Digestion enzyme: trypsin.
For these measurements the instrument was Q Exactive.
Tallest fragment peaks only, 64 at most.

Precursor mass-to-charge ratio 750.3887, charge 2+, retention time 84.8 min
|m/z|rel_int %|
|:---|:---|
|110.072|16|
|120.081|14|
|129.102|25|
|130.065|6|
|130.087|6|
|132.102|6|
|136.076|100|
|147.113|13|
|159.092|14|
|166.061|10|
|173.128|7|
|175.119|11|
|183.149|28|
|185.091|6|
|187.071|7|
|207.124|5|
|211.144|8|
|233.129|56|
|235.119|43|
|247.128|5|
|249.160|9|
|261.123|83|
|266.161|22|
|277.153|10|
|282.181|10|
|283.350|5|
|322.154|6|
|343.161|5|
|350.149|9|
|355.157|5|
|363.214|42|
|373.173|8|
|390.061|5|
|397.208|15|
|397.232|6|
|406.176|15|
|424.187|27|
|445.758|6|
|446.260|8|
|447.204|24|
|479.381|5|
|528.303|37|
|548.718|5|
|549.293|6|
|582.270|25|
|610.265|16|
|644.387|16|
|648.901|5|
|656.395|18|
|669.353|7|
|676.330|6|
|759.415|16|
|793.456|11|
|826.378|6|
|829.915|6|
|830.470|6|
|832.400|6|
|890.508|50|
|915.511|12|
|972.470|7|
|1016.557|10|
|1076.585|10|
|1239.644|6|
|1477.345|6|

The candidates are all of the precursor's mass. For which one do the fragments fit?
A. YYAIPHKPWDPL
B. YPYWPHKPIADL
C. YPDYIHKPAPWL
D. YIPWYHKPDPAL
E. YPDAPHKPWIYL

Option B.

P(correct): 0.99
Assigned peaks: Y immonium (136.076), b2 (261.123), a2 (233.129), y8 (890.508), internal PH (235.119), internal PHK (363.214), y5 (528.303), internal PI-CO (183.149), b3 (424.187), a4 (582.270), internal PYW (447.204), internal HK (266.161), y6 (656.395), H immonium (110.072), internal PHKPIA (644.387), b4 (610.265), internal PIAD (397.208), b3-H2O (406.176), W immonium (159.092), y7 (793.456), y9 (1076.585), internal PIA (282.181), internal YW (350.149), internal PI (211.144), b7 (972.470), internal AD (187.071), y1 (132.102), internal YW-CO (322.154), internal WPHK (549.293), y8++ (445.758), y7++ (397.232), b11-NH3++ (676.330), y10 (1239.644), internal PH-CO (207.124), y2 (247.128)